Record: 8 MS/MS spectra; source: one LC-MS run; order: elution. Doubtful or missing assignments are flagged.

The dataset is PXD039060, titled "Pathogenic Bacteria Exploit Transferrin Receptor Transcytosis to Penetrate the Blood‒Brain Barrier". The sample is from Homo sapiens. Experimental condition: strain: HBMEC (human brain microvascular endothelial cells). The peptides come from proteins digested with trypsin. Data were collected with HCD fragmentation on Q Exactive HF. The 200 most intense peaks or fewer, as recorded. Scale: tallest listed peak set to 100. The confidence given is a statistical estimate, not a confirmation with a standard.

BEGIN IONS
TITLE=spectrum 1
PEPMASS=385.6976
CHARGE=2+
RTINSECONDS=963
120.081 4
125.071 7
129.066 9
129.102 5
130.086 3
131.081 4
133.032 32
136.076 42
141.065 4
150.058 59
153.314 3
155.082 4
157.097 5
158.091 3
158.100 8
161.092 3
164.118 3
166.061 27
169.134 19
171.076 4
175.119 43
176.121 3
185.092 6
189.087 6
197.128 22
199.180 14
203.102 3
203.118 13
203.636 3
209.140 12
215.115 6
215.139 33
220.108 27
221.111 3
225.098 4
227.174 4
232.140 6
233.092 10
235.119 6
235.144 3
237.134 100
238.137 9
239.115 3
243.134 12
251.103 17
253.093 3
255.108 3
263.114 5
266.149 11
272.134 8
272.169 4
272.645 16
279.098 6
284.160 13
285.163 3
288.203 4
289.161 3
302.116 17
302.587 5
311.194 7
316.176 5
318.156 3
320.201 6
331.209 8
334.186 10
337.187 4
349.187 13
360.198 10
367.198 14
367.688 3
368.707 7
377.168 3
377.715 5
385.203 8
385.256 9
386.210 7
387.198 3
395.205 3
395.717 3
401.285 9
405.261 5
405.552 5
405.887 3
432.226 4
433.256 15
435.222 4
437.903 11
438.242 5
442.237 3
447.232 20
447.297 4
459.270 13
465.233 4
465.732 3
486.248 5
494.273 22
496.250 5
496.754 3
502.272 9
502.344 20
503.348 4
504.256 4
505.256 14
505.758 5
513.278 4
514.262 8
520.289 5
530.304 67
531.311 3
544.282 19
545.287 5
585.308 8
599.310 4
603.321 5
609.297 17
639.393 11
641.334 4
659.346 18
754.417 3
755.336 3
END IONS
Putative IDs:
* VHPVSTM [high]
PTMs: none | Elemental formula: C33H55N9O10S | Precursor mass error: +1.8 ppm | Residues the ladder does not order: V1-H2
Labelled peaks:
y1: 150.058
y2: 251.103
b2: 237.134
b3: 334.186
b4: 433.256
b5: 520.289
y2-18: 233.092
b3-18: 316.176
b5-18: 502.272
b6-18: 603.321
a2: 209.140
a4: 405.261
internal PVS-18: 266.149
internal PVS: 284.160
b2+i: 238.137
internal PVS+i: 285.163

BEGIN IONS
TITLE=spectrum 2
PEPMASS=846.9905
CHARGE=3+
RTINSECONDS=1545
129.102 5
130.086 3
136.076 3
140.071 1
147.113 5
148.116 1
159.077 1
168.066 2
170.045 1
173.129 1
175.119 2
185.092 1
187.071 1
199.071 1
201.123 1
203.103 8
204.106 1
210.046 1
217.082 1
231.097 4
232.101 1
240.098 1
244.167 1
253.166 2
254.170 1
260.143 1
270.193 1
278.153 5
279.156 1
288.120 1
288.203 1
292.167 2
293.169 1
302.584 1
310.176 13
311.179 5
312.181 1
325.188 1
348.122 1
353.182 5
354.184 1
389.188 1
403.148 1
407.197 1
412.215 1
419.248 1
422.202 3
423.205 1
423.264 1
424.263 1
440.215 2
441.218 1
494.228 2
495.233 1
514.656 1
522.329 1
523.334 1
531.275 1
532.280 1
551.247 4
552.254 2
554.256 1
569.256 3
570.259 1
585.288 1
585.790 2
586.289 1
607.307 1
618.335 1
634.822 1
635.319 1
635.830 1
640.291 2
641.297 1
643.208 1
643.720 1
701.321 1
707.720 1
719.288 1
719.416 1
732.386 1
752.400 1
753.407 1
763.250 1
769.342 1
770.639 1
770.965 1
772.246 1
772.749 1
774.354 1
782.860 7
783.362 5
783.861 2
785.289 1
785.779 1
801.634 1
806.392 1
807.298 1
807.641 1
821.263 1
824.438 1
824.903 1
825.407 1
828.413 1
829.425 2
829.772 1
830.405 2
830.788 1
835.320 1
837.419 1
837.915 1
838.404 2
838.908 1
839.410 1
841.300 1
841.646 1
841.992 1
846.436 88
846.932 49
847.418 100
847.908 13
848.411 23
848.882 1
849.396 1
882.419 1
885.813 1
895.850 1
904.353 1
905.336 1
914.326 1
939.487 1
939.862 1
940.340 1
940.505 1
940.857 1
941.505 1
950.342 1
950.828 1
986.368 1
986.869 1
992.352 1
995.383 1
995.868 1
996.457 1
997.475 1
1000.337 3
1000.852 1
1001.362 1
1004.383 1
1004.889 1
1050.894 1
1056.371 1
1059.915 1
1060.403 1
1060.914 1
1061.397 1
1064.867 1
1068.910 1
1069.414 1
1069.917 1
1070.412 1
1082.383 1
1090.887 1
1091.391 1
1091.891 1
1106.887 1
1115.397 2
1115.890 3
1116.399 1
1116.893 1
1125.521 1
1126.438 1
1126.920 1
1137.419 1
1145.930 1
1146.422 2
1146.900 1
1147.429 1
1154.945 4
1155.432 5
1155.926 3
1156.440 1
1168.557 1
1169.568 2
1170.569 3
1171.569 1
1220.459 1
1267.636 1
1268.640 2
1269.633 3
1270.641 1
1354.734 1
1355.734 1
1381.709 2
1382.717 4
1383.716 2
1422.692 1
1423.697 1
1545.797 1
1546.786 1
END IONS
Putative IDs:
* TEGDEEAEEEQEENLEASGDYK + a potassium ion in place of a proton (+37.956 Da) (site open) [high]
Labelled peaks:
y1: 147.113
y2: 310.176
y5: 569.256
y6: 640.291
y7: 769.342
y8: 882.419
y9: 996.457
y10: 1125.521
y15^2: 904.353
y16^2: 939.862
y17^2: 1004.383
y18^2: 1068.910
y19^2: 1126.438
y20^2: 1154.945
b2: 231.097
b3: 288.120
b4: 403.148
y1-18: 129.102
y1-17: 130.086
y2-18: 292.167
y3-18: 407.197
y5-18: 551.247
y10-18^2: 554.256
y15-17^2: 895.850
y17-18^2: 995.383
y17-17^2: 995.868
y18-18^2: 1059.915
y18-17^2: 1060.403
y20-18^2: 1145.930
b6-18: 643.208
a2: 203.103
p-17^3: 841.300
Y immonium: 136.076
y1+i: 148.116
a2+i: 204.106
b2+i: 232.101
y2-18+i: 293.169
y2+i: 311.179
y2+2i: 312.181
y5-18+i: 552.254
y5+i: 570.259
y6+i: 641.297
y17^2+i: 1004.889
y18-17^2+i: 1060.914
y18^2+i: 1069.414
y18^2+2i: 1069.917
y18^2+3i: 1070.412
y20-18^2+i: 1146.422

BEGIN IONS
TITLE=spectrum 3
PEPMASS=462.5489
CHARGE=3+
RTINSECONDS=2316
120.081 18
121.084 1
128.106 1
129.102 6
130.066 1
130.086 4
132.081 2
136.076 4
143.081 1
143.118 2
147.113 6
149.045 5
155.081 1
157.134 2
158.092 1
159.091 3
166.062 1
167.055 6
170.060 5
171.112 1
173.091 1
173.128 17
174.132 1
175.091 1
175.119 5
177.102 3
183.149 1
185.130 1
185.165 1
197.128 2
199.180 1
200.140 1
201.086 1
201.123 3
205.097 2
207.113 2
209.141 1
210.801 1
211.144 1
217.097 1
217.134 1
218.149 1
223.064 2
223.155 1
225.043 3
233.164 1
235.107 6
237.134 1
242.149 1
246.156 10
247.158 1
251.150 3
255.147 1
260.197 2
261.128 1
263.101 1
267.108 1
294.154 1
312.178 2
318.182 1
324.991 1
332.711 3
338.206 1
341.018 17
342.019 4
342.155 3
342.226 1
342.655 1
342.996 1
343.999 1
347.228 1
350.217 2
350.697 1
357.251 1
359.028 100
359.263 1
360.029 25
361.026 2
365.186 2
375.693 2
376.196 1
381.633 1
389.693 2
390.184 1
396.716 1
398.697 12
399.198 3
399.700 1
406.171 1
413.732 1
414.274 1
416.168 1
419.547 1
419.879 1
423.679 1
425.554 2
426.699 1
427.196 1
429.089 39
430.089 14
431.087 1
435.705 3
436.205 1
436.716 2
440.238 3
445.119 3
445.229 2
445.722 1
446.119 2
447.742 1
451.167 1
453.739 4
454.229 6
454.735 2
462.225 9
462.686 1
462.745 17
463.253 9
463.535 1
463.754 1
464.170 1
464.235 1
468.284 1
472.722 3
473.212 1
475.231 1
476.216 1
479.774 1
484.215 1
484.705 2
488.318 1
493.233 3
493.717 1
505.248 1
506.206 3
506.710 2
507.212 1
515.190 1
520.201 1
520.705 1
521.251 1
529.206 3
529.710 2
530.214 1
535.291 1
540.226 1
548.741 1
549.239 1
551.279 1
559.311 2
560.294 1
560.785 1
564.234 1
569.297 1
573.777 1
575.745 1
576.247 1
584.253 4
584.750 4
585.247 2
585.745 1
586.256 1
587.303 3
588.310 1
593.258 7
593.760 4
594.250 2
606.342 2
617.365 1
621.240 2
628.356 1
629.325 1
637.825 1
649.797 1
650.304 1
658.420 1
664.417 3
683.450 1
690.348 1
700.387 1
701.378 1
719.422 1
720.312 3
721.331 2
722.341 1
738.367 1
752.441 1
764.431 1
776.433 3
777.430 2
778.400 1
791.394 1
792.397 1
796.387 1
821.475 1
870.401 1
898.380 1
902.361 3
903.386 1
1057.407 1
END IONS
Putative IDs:
* SLAEDFAEQPIK, carrying a calcium ion in place of two protons (+37.947 Da) at an undetermined site [very low]
Labelled peaks:
y1: 147.113
y2: 260.197
y3: 357.251
y7: 870.401
y7^2: 435.705
y10^2: 593.258
y11^2: 649.797
b2: 201.123
y1-18: 129.102
y1-17: 130.086
y4-17: 468.284
y7-18^2: 426.699
y7-17^2: 427.196
y8-18^2: 484.215
y8-17^2: 484.705
y10-18^2: 584.253
y10-17^2: 584.750
a2: 173.128
F immonium: 120.081
F immonium+i: 121.084
a2+i: 174.132
y7^2+i: 436.205
y10-17^2+i: 585.247
y10-17^2+2i: 585.745
y10^2+i: 593.760
y11^2+i: 650.304

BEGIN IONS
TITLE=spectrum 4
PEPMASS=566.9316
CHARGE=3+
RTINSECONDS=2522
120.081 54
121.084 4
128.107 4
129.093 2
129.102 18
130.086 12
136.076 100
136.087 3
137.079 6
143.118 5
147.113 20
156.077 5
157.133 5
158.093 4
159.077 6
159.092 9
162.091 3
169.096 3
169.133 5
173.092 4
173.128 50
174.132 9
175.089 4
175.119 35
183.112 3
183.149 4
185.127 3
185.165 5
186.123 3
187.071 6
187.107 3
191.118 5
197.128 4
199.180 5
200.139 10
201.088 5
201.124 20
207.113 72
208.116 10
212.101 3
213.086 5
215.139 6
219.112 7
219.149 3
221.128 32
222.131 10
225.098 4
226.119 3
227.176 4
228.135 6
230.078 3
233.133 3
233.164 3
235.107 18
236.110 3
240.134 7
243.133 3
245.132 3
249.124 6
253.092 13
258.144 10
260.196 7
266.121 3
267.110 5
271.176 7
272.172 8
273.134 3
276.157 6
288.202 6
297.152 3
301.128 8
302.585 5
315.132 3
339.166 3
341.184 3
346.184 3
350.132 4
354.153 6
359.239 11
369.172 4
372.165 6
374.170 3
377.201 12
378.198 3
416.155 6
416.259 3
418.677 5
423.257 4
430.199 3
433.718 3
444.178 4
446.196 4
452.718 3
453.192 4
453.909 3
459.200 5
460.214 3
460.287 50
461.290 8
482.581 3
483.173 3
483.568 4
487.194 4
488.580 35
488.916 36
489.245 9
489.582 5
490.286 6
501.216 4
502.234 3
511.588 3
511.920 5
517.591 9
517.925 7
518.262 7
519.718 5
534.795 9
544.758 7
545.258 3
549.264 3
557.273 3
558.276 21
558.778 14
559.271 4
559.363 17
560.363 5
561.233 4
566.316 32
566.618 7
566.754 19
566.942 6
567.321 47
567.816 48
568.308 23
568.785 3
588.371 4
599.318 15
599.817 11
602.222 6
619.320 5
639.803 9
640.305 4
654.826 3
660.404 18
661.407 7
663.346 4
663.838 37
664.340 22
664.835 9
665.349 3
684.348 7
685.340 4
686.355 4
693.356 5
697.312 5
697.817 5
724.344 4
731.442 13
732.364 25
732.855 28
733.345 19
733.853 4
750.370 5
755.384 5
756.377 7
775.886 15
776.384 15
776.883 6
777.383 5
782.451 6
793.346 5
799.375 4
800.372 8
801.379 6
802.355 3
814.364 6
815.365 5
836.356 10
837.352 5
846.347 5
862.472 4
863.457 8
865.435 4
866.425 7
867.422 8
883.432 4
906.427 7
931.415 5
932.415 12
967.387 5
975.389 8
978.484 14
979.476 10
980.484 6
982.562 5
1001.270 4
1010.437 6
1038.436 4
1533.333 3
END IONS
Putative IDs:
* AYADYHDLMEITEK [very high]
PTMs: none | Elemental formula: C75H111N17O26S | Precursor mass error: +7.2 ppm | Residues the ladder does not order: none
Labelled peaks:
y1: 147.113
y2: 276.157
y3: 377.201
y4: 490.286
y5: 619.320
y6: 750.370
y7: 863.457
y8: 978.484
y9^2: 558.276
y10^2: 639.803
y11^2: 697.312
y13^2: 814.364
b2: 235.107
y1-18: 129.102
y1-17: 130.086
y2-18: 258.144
y6-18: 732.364
y6-17: 733.345
y9-18^2: 549.264
a2: 207.113
internal YAD: 350.132
internal DYH: 416.155
internal ADYH: 487.194
Y immonium: 136.076
Y immonium+i: 137.079
a2+i: 208.116
b2+i: 236.110
y9^2+i: 558.778
y10^2+i: 640.305
y11^2+i: 697.817

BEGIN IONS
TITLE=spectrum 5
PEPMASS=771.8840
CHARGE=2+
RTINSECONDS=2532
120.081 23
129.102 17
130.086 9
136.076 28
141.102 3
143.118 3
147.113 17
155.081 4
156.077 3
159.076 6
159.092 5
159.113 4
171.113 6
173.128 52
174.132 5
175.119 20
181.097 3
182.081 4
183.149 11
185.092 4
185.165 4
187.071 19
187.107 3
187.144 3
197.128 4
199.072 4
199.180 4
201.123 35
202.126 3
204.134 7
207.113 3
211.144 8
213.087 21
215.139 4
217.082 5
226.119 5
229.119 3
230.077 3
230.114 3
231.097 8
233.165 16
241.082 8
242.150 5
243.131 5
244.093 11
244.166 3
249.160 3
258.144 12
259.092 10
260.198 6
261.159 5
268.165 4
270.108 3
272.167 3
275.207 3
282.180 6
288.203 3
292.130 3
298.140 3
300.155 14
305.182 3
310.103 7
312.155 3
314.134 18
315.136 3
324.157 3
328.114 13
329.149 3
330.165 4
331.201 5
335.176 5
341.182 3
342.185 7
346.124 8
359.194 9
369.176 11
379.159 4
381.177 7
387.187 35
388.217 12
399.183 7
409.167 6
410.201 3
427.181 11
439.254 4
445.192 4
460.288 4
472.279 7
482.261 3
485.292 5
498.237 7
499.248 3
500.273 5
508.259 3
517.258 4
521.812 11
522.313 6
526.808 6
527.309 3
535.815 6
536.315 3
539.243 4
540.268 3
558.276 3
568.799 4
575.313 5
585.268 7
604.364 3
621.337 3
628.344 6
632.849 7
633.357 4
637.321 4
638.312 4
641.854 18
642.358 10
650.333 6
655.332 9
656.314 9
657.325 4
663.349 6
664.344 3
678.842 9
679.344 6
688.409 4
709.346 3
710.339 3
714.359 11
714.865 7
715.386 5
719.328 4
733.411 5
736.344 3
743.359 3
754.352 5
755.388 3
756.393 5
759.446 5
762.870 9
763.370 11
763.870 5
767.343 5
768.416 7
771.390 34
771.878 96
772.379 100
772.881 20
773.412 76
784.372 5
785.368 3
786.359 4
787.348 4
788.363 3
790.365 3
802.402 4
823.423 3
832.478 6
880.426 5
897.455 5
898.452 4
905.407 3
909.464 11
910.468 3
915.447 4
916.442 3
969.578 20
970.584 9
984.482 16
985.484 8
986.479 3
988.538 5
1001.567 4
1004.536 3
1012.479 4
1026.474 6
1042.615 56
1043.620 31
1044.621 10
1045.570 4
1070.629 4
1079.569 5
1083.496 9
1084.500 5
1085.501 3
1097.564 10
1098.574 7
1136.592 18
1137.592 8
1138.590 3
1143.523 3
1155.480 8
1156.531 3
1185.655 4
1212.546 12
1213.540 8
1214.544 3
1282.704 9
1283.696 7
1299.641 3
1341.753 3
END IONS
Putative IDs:
* EESVISLQASYMGK picked at isotope +1 [very high]
PTMs: none | Elemental formula: C66H108N16O24S | Residues the ladder does not order: none
Labelled peaks:
y1: 147.113
y2: 204.134
y3: 335.176
y4: 498.237
y5: 585.268
y6: 656.314
y7: 784.372
y8: 897.455
y9: 984.482
y10: 1097.564
b2: 259.092
b3: 346.124
b4: 445.192
b5: 558.276
y1-18: 129.102
y1-17: 130.086
y2-17: 187.107
y7-17: 767.343
y8-17: 880.426
y10-18: 1079.569
b2-18: 241.082
b3-18: 328.114
b4-18: 427.181
b5-18: 540.268
a2: 231.097
p-17^2: 762.870
Y immonium: 136.076
p-17^2+i: 763.370
p-17^2+2i: 763.870
y8+i: 898.452
y9+i: 985.484
y10+i: 1098.574

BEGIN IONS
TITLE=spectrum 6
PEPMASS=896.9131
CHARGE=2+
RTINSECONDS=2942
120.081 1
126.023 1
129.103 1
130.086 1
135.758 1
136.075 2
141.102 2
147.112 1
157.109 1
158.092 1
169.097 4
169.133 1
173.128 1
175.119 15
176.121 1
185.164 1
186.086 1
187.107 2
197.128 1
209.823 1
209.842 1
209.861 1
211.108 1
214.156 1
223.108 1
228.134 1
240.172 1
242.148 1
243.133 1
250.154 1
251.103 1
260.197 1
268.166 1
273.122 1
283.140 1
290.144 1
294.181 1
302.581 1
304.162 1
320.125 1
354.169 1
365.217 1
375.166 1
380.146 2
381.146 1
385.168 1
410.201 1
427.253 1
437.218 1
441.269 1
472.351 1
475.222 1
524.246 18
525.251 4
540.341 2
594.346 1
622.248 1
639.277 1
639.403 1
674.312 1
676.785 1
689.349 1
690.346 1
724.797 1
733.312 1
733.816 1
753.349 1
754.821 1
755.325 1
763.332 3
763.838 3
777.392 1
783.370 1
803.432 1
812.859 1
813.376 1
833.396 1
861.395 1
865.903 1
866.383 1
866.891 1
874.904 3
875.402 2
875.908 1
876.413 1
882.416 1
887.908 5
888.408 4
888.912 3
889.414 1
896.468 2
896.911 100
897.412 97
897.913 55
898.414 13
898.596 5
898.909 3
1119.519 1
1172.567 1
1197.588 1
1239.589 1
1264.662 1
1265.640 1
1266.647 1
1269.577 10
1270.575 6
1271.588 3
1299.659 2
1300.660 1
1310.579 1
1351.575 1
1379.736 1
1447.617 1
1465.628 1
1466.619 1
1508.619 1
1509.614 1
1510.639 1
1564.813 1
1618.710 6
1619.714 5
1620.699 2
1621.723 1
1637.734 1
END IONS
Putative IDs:
* APVPTGEVYFADSFDR with a sodium ion in place of a proton (+21.982 Da) (unlocalised) [high]
Labelled peaks:
y1: 175.119
y2: 290.144
y3: 437.218
y4: 524.246
y5: 639.277
y9: 1119.519
y13^2: 763.332
y14^2: 812.859
y15^2: 861.395
b2: 169.097
b3: 268.166
b4: 365.217
b7: 674.312
b12: 1269.577
b15: 1618.710
y1-18: 157.109
y1-17: 158.092
y2-17: 273.122
y5-17: 622.248
y13-17: 1508.619
y13-17^2: 754.821
b3-18: 250.154
a2: 141.102
a3: 240.172
p-18^2: 887.908
p^2: 896.911
internal PV-28: 169.133
internal PV: 197.128
internal PVP: 294.181
F immonium: 120.081
Y immonium: 136.075
y1+i: 176.121
y4+i: 525.251
y13-17^2+i: 755.325
y13^2+i: 763.838
p-18^2+i: 888.408
p-18^2+2i: 888.912
p-18^2+3i: 889.414
p^2+i: 897.412
p^2+2i: 897.913
p^2+3i: 898.414
b12+i: 1270.575
b12+2i: 1271.588
y13-17+i: 1509.614
b15+i: 1619.714

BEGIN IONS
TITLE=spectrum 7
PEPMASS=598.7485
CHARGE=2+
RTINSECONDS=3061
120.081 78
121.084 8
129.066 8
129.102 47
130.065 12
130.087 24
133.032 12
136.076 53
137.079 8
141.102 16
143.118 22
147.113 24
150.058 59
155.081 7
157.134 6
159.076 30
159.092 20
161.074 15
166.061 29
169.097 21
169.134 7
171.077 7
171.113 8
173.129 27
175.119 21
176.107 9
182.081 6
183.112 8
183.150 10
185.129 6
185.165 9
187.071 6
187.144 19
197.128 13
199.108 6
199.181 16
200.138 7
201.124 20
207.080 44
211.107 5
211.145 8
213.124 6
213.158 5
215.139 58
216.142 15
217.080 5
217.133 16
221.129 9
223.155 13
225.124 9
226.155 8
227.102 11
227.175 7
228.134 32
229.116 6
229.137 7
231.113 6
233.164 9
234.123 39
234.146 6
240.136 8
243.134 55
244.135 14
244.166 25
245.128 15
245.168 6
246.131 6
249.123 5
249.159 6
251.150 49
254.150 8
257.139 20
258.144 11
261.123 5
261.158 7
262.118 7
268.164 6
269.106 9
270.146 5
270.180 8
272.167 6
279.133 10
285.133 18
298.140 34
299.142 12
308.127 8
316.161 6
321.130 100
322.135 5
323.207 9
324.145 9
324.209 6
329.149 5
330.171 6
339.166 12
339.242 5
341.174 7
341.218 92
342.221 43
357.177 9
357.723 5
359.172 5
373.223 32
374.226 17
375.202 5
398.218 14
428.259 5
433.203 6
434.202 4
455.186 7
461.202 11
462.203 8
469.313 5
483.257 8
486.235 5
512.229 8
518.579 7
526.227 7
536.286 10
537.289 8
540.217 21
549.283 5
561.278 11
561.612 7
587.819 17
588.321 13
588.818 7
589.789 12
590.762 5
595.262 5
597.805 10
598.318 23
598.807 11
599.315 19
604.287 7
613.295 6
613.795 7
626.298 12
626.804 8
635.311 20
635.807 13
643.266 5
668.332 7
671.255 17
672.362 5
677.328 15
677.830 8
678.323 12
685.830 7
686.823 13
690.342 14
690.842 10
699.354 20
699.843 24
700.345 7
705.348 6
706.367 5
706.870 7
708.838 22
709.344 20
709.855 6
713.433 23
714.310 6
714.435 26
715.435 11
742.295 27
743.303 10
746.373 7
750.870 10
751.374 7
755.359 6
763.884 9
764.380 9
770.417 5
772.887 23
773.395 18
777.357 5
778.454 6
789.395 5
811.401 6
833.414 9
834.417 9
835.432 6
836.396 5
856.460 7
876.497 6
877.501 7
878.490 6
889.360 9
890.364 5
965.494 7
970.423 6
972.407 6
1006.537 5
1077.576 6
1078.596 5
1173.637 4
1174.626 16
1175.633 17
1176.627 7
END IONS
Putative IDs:
* TDWHMAFTGM [high]
PTMs: none | Elemental formula: C53H73N13O15S2 | Precursor mass error: +2.8 ppm | Residues the ladder does not order: T1-D2, W3-H4
Labelled peaks:
y1: 150.058
y2: 207.080
y3: 308.127
y4: 455.186
y5: 526.227
b2: 217.080
b4: 540.217
b5: 671.255
b6: 742.295
b7: 889.360
b8-18: 972.407
a5: 643.266
F immonium: 120.081
W immonium: 159.092
F immonium+i: 121.084
b6+i: 743.303
b7+i: 890.364

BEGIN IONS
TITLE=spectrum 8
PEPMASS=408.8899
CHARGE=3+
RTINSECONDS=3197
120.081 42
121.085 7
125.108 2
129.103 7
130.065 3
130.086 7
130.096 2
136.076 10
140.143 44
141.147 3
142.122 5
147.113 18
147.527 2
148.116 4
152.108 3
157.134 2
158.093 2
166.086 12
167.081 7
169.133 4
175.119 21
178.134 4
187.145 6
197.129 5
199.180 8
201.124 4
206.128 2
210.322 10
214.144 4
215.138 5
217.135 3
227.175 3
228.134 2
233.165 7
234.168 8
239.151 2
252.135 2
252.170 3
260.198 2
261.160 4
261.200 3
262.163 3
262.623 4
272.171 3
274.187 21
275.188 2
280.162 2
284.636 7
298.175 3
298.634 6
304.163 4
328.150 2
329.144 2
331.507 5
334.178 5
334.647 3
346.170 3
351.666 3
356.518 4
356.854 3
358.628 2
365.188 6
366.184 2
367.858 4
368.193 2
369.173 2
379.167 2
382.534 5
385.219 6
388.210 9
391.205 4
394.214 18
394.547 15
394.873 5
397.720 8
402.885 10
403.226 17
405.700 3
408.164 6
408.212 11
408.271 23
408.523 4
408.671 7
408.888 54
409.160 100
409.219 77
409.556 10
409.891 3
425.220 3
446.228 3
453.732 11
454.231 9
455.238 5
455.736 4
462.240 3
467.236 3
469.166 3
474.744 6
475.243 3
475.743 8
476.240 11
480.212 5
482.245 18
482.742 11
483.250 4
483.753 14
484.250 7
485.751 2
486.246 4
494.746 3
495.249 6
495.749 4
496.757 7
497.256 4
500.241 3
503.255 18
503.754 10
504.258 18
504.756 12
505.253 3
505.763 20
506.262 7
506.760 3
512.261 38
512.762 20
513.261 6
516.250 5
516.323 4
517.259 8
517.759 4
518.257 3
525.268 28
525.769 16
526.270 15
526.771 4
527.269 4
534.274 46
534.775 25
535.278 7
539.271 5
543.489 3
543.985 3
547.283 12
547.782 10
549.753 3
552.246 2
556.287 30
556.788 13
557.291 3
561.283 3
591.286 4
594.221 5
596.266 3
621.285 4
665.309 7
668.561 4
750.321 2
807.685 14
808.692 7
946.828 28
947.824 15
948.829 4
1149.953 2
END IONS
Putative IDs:
* LTTLELLEVR plus a calcium ion in place of two protons (+37.947 Da), site not determined [high]
Labelled peaks:
y1: 175.119
y2: 274.187
y3: 403.226
y4: 516.323
y8^2: 505.763
y9^2: 556.287
b2: 215.138
b5: 596.266
y1-17: 158.093
y3-18: 385.219
y7-18^2: 446.228
y8-18^2: 496.757
y9-18^2: 547.283
b2-18: 197.129
b3-18: 298.175
a2: 187.145
p-18^3: 402.885
p^3: 408.888
y2+i: 275.188
p^3+i: 409.219
p^3+2i: 409.556
p^3+3i: 409.891
y8-18^2+i: 497.256
y8^2+i: 506.262
y8^2+2i: 506.760
y9-18^2+i: 547.782
y9^2+i: 556.788
y9^2+2i: 557.291